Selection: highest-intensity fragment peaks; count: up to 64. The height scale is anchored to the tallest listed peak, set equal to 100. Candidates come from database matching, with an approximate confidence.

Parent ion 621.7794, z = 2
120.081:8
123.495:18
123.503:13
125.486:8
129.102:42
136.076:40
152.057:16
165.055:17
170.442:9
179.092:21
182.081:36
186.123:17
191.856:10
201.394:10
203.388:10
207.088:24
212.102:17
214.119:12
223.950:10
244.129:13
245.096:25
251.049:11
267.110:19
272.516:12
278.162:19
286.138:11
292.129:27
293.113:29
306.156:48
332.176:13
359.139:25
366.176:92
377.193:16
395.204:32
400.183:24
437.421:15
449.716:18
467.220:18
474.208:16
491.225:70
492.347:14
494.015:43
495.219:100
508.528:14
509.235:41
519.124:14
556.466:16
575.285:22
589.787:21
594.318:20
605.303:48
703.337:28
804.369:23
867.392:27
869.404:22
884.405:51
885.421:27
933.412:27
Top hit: NPM(+15.99)PKGYEQY [99%]
Calculated mass: 1241.5387 Da; Bond coverage: 5 of 9; Protein's organism: Homo sapiens
Peaks accounted for:
120.081:8 = unassigned
123.495:18 = unassigned
123.503:13 = unassigned
125.486:8 = unassigned
129.102:42 = unassigned
136.076:40 = immonium Y
152.057:16 = unassigned
165.055:17 = unassigned
170.442:9 = unassigned
179.092:21 = unassigned
182.081:36 = y1
186.123:17 = unassigned
191.856:10 = unassigned
201.394:10 = unassigned
203.388:10 = unassigned
207.088:24 = unassigned
212.102:17 = b2
214.119:12 = unassigned
223.950:10 = unassigned
244.129:13 = unassigned
245.096:25 = unassigned
251.049:11 = unassigned
267.110:19 = unassigned
272.516:12 = unassigned
278.162:19 = unassigned
286.138:11 = unassigned
292.129:27 = y2-H2O
293.113:29 = y2-NH3
306.156:48 = unassigned
332.176:13 = unassigned
359.139:25 = b3
366.176:92 = unassigned
377.193:16 = unassigned
395.204:32 = unassigned
400.183:24 = unassigned
437.421:15 = unassigned
449.716:18 = unassigned
467.220:18 = unassigned
474.208:16 = unassigned
491.225:70 = unassigned
492.347:14 = unassigned
494.015:43 = unassigned
495.219:100 = unassigned
508.528:14 = unassigned
509.235:41 = unassigned
519.124:14 = unassigned
556.466:16 = unassigned
575.285:22 = unassigned
589.787:21 = unassigned
594.318:20 = unassigned
605.303:48 = unassigned
703.337:28 = unassigned
804.369:23 = b7
867.392:27 = y7-NH3
869.404:22 = unassigned
884.405:51 = y7
885.421:27 = unassigned
933.412:27 = b8

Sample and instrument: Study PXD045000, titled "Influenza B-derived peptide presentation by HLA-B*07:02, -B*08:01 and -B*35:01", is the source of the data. The biological material was derived from Homo sapiens. Digestion: none; peptides measured without protease treatment. Source instrument: Q Exactive.